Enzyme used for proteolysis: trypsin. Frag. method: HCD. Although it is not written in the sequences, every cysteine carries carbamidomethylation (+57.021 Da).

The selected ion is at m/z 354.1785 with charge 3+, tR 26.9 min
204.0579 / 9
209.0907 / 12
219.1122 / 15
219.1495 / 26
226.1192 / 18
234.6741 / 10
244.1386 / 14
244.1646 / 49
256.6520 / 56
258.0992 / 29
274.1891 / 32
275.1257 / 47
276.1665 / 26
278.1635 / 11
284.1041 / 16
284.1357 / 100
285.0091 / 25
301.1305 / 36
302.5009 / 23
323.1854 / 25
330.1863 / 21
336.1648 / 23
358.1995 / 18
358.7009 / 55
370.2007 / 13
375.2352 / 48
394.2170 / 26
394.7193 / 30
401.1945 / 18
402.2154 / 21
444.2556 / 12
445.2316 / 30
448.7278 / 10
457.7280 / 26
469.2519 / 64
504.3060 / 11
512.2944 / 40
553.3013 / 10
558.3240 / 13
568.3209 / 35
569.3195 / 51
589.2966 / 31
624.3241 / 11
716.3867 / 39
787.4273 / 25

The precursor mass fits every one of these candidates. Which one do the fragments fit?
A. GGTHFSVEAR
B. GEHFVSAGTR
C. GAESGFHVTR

Answer: C
Per candidate, the matched b and y ions number 0 for A, 1 for B and 8 for C.

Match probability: 0.99
Peak identities: y4^2 (256.6520), y2 (276.1665), y5^2 (330.1863), y6^2 (358.7009), y3 (375.2352), y7^2 (402.2154), y8-H2O^2 (457.7280), y4 (512.2944), y6 (716.3867)